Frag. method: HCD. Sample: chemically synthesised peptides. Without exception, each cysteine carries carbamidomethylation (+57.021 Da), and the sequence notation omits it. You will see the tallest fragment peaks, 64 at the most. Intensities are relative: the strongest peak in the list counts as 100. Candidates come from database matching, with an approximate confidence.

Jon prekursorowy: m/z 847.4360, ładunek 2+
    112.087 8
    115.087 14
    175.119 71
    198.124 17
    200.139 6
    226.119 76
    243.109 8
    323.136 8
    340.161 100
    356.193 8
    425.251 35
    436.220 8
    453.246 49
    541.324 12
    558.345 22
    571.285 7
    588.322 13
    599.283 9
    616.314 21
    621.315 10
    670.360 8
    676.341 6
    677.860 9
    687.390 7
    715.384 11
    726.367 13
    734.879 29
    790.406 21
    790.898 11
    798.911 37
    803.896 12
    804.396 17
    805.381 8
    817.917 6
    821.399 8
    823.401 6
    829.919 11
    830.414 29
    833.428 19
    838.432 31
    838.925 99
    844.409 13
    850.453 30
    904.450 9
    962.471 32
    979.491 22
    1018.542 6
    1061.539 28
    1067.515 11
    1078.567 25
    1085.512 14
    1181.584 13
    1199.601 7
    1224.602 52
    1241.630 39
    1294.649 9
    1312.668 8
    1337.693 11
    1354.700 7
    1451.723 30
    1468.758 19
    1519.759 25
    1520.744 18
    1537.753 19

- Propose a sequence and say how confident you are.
  PQNIYVEYENLRR
Reliability: near certain

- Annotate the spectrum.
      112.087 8 R-NH3 immonium
    115.087 14 unknown
    175.119 71 y1
    198.124 17 a2
    200.139 6 unknown
    226.119 76 b2
    243.109 8 internal QN
    323.136 8 b3-NH3
    340.161 100 b3
    356.193 8 internal QNI
    425.251 35 a4
    436.220 8 b4-NH3
    453.246 49 b4
    541.324 12 y4-NH3
    558.345 22 y4
    571.285 7 unknown
    588.322 13 unknown
    599.283 9 b5-NH3
    616.314 21 b5
    621.315 10 y9^2
    670.360 8 y5-NH3
    676.341 6 unknown
    677.860 9 y10^2
    687.390 7 y5
    715.384 11 b6
    726.367 13 y11-NH3^2
    734.879 29 y11^2
    790.406 21 y12-NH3^2
    790.898 11 unknown
    798.911 37 y12^2
    803.896 12 unknown
    804.396 17 unknown
    805.381 8 unknown
    817.917 6 unknown
    821.399 8 unknown
    823.401 6 unknown
    829.919 11 unknown
    830.414 29 unknown
    833.428 19 y6-NH3
    838.432 31 p-H2O^2
    838.925 99 p-NH3^2
    844.409 13 b7
    850.453 30 y6
    904.450 9 unknown
    962.471 32 y7-NH3
    979.491 22 y7
    1018.542 6 unknown
    1061.539 28 y8-NH3
    1067.515 11 unknown
    1078.567 25 y8
    1085.512 14 unknown
    1181.584 13 unknown
    1199.601 7 unknown
    1224.602 52 y9-NH3
    1241.630 39 y9
    1294.649 9 unknown
    1312.668 8 unknown
    1337.693 11 y10-NH3
    1354.700 7 y10
    1451.723 30 y11-NH3
    1468.758 19 y11
    1519.759 25 b12
    1520.744 18 unknown
    1537.753 19 unknown

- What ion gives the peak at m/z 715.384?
  Identity of m/z 715.384: b6 - the first 6 residues (PQNIYV), charge 1+.

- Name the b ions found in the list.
  b2, b3, b4, b5, b6, b7 and b12.